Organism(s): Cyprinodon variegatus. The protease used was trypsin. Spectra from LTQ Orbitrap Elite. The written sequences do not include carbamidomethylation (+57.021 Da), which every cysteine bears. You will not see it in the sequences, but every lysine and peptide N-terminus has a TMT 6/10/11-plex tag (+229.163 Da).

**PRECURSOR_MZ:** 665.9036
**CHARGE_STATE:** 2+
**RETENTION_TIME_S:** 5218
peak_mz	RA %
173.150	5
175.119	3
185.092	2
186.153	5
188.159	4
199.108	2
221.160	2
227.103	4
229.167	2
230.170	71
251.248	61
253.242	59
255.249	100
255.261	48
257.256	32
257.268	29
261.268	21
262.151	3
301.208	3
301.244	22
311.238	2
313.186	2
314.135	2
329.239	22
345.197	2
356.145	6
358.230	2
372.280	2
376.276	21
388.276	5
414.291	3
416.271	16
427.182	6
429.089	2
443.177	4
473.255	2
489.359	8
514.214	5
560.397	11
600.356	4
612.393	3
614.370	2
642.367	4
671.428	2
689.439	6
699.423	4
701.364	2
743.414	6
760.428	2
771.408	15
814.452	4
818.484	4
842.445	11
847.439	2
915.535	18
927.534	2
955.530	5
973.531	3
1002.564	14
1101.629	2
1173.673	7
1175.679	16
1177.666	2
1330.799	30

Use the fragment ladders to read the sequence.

The precursor ion (m/z 665.9036, charge 2+) has a neutral mass of 1329.793 Da.

Stepping through the y ions from the C-terminus, beginning from water plus a proton (19.018):
y1 376.276: +357.258 = K(+229.16)
y2 489.359: +113.083 = L/I
y3 560.397: +71.038 = A
y4 689.439: +129.042 = E
y5 818.484: +129.045 = E
y6 915.535: +97.051 = P
y7 1002.564: +87.029 = S
Last y ion to MH+: 328.24 = V with the terminal +229.16

b ions read from the N-terminal end; the starting point is a proton (1.007):
b1 329.239: +328.232 = V with the terminal +229.16
b2 416.271: +87.032 = S
b4 642.367: +226.096 = a gap consistent with E + P
b5 771.408: +129.041 = E
b6 842.445: +71.037 = A
b7 955.530: +113.085 = L/I
From the end of the b ladder to the whole peptide (MH+, less water): 357.26 = K(+229.16)

The peptide VSPEEAIK is the match, with a theoretical mass of 1329.791 Da. The masses do not tell L from I, so that choice is not read from the ladders.

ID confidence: confident
Identified fragments: 230.170 = tag ion; 301.244 = a1; 314.135 = int(SPE); 329.239 = b1; 356.145 = int(PEE); 376.276 = y1; 388.276 = a2; 416.271 = b2; 427.182 = int(PEEA); 443.177 = int(SPEE); 489.359 = y2; 560.397 = y3; 614.370 = a4; 642.367 = b4; 671.428 = y4-H2O; 689.439 = y4; 743.414 = a5; 771.408 = b5; 814.452 = a6; 818.484 = y5; 842.445 = b6; 915.535 = y6; 927.534 = a7; 955.530 = b7; 1002.564 = y7; 1330.799 = prec